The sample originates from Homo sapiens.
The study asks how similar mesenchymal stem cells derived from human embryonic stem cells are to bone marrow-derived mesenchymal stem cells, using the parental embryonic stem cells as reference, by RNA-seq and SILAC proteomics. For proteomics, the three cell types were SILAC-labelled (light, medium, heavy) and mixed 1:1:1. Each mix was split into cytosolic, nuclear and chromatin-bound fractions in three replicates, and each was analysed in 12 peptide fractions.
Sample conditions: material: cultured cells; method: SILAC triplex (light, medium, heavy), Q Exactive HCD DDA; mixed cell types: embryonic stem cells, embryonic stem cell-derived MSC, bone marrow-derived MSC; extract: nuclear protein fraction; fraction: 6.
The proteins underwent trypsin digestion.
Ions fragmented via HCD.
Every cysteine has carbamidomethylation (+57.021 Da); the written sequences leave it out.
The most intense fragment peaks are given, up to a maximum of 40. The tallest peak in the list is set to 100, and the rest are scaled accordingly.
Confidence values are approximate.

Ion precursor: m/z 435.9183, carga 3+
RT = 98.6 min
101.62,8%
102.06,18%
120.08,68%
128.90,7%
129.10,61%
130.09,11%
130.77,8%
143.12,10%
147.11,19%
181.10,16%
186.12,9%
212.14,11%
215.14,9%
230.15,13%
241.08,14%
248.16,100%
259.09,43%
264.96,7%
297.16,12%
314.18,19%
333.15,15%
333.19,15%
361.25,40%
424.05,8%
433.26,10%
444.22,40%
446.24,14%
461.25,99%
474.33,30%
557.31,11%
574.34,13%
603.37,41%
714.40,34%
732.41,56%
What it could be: {"KGQFIEELITK": "99%"}
Modifications: none
Molecular formula: C60H100N14O18
Share of listed intensity explained: 89%
Bond coverage: 9 of 10
Protein match: Activating signal cointegrator 1 (TRIP4, Q15650)
Protein's organism: Homo sapiens
Precursor neutral mass: 1304.733 Da
Order not shown by the fragments: K1-G2
Identified fragments:
| m/z | ion |
|---|---|
| 102.06 | imm E |
| 120.08 | imm F |
| 129.10 | y1-H2O |
| 130.09 | y1-NH3 |
| 147.11 | y1 |
| 186.12 | b2 |
| 215.14 | int IT |
| 230.15 | y2-H2O |
| 241.08 | int EE-H2O |
| 248.16 | y2 |
| 259.09 | int EE |
| 297.16 | b3-NH3 |
| 314.18 | b3 |
| 333.15 | int GQF |
| 361.25 | y3 |
| 444.22 | b4-NH3 |
| 446.24 | int GQFI |
| 461.25 | b4 |
| 474.33 | y4 |
| 557.31 | b5-NH3 |
| 574.34 | b5 |
| 603.37 | y5 |
| 714.40 | y6-H2O |
| 732.41 | y6 |